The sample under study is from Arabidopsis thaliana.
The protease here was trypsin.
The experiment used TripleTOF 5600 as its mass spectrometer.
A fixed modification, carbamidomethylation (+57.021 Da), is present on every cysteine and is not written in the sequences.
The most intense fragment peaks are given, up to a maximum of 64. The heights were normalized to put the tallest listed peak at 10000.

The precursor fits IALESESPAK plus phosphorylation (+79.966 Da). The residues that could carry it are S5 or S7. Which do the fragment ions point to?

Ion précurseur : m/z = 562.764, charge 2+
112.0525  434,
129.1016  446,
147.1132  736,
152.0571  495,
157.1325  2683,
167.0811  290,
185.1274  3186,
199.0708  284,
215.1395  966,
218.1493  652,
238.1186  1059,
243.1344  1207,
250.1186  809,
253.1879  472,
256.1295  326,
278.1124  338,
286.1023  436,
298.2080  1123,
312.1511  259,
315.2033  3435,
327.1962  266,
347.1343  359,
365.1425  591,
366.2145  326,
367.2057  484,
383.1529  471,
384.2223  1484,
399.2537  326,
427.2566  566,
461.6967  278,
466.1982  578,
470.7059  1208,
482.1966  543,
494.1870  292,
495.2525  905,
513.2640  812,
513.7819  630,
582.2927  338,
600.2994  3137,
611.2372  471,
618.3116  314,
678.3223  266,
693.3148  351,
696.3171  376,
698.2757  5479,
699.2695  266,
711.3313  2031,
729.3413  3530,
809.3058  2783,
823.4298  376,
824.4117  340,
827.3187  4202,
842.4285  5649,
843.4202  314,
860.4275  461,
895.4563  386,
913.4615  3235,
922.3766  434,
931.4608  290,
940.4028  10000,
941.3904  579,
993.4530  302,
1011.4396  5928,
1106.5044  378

Take y(4) at 482.1966 and y(5) at 611.2372: this evidence fits S7 and not S5. S7 is the site: IALESES(+79.97)PAK.

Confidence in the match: 0.99
Peak annotations: y(1)-H2O 129.1016, y(1) 147.1132, a(2) 157.1325, b(2) 185.1274, int. LE-CO 215.1395, y(2) 218.1493, int. LE 243.1344, b(3) 298.2080, y(3) 315.2033, y(4)-H3PO4 384.2223, b(4) 427.2566, y(8)-H2O++ 461.6967, y(8)++ 470.7059, y(4) 482.1966, y(5)-H3PO4 513.2640, prec-H3PO4++ 513.7819, y(6)-H3PO4 600.2994, y(5) 611.2372, y(6) 698.2757, y(7)-H3PO4 729.3413, y(7)-H2O 809.3058, y(7) 827.3187, y(8)-H3PO4 842.4285, y(9)-H3PO4 913.4615, y(8)-H2O 922.3766, y(8) 940.4028, y(9) 1011.4396